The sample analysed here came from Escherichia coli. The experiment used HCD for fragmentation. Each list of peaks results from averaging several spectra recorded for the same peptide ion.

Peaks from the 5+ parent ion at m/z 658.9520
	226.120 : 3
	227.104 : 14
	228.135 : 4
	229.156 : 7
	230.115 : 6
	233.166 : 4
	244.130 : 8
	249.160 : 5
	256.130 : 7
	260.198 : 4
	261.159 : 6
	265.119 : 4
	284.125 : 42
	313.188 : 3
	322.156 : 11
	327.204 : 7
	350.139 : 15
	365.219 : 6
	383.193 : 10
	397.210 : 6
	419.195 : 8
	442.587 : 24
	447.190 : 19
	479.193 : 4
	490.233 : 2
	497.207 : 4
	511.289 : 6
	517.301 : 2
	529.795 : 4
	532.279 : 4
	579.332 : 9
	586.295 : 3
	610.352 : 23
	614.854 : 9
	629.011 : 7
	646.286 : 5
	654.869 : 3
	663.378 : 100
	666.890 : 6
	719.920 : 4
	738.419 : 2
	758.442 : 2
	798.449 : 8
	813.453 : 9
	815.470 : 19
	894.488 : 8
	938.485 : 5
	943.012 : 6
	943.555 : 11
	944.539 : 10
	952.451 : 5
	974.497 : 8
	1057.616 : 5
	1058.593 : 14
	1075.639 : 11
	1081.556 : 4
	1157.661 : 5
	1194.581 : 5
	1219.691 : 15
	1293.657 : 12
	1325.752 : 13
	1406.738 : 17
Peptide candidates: {"GYEFINDIKGGVIPGEYIPAVDKGIQEQLK": "99%"}
PTMs: none
Theoretical neutral mass: 3289.7234 Da
Source protein: Elongation factor G (fusA, P0A6M8)
Protein's organism: Escherichia coli
Order not fixed by the main ion series: G1-E3, I5-I8, K9-G11, G15-Y17, I25-Q26, E27-Q28, L29-K30
What each peak is: 663.378 y12 2+, 284.125 internal PGE, 442.587 y12 3+, 447.190 internal PGEY, 815.470 y7, 1406.738 b13, 350.139 b3, 1058.593 y9, 1325.752 y12, 1293.657 b12, 943.555 y8, 383.193 internal PAVD, 579.332 y10 2+, 614.854 y11 2+, 974.497 b18-H2O 2+, 894.488 y16 2+, 244.130 internal DK, 798.449 y7-NH3, 327.204 internal GGVI, 629.011 y17 3+, 261.159 internal FI, 943.012 y17 2+, 397.210 internal IPGE, 511.289 internal PAVDK, 952.451 b8, 1157.661 y10, 1194.581 b11, 479.193 b4-H2O, 233.166 internal FI-CO, 228.135 internal IN, 497.207 b4, 260.198 y2, 719.920 y13 2+, 529.795 y9 2+, 654.869 y12-NH3 2+, 758.442 y6, 517.301 y4, 490.233 internal FIND